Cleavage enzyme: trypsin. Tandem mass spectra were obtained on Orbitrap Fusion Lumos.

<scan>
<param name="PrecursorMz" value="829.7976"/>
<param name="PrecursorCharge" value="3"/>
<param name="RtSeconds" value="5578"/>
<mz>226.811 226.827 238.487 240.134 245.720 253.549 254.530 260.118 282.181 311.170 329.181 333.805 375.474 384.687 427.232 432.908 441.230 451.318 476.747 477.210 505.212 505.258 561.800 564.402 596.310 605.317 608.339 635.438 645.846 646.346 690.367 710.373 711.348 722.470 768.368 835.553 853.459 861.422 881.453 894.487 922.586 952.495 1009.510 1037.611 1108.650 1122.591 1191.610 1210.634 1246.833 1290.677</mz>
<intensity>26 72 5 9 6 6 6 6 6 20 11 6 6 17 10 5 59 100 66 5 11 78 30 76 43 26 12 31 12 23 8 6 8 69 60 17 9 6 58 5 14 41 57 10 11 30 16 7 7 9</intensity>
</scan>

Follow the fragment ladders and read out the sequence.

The precursor, m/z 829.7976 with charge state 3+, has neutral mass 2486.371 Da.

From a start of water plus a proton (19.018), the y ions read from the C-terminal end:
y1 451.318: +432.300 = K(+304.21)
y2 564.402: +113.084 = L/I
y3 635.438: +71.036 = A
y4 722.470: +87.032 = S
y5 835.553: +113.083 = L/I
y6 922.586: +87.033 = S
y7 1037.611: +115.025 = D
y8 1108.650: +71.039 = A
Delta (MH+ - last y): 1378.73 = an unread stretch

b ions, from the N-terminus, starting at a proton (1.007):
b 608.339: +607.332 = maybe M(+15.99) + R, after taking off the terminal +304.21; order not shown
b 711.348: +103.009 = C
b 768.368: +57.020 = G
b 881.453: +113.085 = L/I
b 952.495: +71.042 = A
b 1009.510: +57.015 = G
b 1122.591: +113.081 = L/I

The complement of y 1108.650 lies 257.14 from b 1122.591: maybe R + T; order not shown

So far the sequence reads [607.332 Da]CGLAGL[257.14 Da]ADSLSALK[+304.2071], with masses in place of the unread parts. L stands for leucine or isoleucine, which have the same mass.

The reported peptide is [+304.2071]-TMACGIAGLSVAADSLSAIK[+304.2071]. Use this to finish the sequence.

607.332 Da is [+304.2071]-TMA, whose residues add up to 607.332.
257.14 Da is SVA, whose residues add up to 257.138.
Peptide mass: 2486.373 Da (calculated).

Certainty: confident
Fragment assignments: 451.318: y1, 564.402: y2, 722.470: y4, 768.368: b5, 881.453: b6, 1009.510: b8, 952.495: b7, 635.438: y3, 1122.591: b9, 835.553: y5, 1191.610: b10-H2O, 922.586: y6, 608.339: b3, 1108.650: y8, 329.181: int. AGLS, 1037.611: y7, 1290.677: b11-H2O, 853.459: a6, 711.348: b4